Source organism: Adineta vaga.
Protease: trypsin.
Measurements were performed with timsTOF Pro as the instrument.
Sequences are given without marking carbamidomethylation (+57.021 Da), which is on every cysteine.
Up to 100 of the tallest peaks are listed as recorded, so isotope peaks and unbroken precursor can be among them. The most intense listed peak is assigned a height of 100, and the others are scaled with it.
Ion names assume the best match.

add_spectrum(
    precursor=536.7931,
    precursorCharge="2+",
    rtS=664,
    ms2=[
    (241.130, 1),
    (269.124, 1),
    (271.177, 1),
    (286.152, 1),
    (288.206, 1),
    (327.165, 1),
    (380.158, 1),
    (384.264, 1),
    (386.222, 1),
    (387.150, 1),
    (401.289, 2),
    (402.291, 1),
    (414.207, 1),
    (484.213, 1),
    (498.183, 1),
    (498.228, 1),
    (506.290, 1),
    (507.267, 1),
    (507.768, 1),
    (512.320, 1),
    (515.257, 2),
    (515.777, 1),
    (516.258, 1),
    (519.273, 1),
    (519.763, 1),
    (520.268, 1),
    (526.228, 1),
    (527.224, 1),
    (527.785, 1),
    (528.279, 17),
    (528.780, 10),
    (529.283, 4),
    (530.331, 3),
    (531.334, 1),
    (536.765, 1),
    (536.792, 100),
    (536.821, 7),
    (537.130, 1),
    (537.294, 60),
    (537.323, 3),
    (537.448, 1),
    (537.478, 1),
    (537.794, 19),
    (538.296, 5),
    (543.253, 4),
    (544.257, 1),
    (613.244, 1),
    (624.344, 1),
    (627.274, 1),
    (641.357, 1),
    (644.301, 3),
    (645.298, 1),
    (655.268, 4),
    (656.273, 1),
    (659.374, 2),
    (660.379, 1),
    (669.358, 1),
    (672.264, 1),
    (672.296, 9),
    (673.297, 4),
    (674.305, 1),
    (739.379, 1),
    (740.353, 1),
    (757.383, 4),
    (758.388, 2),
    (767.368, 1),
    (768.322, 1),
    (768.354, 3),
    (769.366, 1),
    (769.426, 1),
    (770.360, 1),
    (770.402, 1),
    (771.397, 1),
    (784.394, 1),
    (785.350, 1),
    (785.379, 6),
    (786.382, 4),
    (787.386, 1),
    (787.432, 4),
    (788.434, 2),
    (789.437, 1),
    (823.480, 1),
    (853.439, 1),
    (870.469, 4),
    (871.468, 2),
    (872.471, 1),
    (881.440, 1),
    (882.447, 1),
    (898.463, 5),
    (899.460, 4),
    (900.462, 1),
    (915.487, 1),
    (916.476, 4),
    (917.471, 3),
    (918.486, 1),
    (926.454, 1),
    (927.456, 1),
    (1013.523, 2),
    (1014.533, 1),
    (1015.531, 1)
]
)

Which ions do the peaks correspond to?
  288.206 y2 +LR
  401.289 y3 +L
  530.331 y4 +E
  659.374 y5 +E
  787.432 y6 +Q
  916.476 y7 +E
  286.152 b2 +RE
  414.207 b3 +Q
  543.253 b4 +E
  672.296 b5 +E
  785.379 b6 +L
  898.463 b7 +L
  271.177 y2-NH3
  384.264 y3-NH3
  512.320 y4-H2O
  641.357 y5-H2O
  769.426 y6-H2O
  770.402 y6-NH3
  269.124 b2-NH3
  526.228 b4-NH3
  655.268 b5-NH3
  767.368 b6-H2O
  768.354 b6-NH3
  881.440 b7-NH3
  515.257 a4
  644.301 a5
  757.383 a6
  870.469 a7
  527.785 p-H2O^2+
  528.279 p-NH3^2+
  536.792 p^2+
  387.150 internal EQE
  402.291 y3 iso1
  516.258 a4 iso1
  528.780 p-NH3^2+ iso1
  529.283 p-NH3^2+ iso2
  531.334 y4 iso1
  537.294 p^2+ iso1
  544.257 b4 iso1
  656.273 b5-NH3 iso1
  660.379 y5 iso1
  673.297 b5 iso1
  674.305 b5 iso2
  758.388 a6 iso1
  786.382 b6 iso1
  787.386 b6 iso2
  788.434 y6 iso1
  789.437 y6 iso2
  871.468 a7 iso1
  872.471 a7 iso2
  882.447 b7-NH3 iso1
  899.460 b7 iso1
  900.462 b7 iso2
  917.471 y7 iso1

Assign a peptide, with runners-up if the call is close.
#1 REQEELLR [firm]

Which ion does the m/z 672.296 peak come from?
For m/z 672.296, the assignment is b5: the first 5 residues (REQEE), charge 1+.